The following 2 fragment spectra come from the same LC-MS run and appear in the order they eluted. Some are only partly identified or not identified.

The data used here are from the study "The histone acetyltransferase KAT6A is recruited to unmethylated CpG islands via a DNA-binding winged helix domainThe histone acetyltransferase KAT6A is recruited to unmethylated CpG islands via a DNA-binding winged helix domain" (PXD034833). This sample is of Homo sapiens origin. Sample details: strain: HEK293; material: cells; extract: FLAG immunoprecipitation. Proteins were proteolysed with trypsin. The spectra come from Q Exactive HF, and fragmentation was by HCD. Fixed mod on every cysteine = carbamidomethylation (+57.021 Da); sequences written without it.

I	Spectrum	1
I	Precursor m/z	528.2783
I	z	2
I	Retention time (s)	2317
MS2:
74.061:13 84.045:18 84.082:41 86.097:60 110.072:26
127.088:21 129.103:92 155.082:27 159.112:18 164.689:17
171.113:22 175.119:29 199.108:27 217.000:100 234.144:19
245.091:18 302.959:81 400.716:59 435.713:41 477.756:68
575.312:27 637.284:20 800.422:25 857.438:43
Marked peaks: none
Peptide matches: no reliable match
Neutral mass: 1054.542 Da

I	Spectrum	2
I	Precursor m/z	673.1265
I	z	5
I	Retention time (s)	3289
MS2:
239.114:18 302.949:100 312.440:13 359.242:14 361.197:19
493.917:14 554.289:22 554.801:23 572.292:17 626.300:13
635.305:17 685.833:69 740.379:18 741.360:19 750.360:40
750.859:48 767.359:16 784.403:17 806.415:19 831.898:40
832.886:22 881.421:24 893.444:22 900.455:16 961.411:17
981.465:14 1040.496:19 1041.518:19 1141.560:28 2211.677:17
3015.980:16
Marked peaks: none
Peptide matches: unidentified
Neutral mass: 3360.596 Da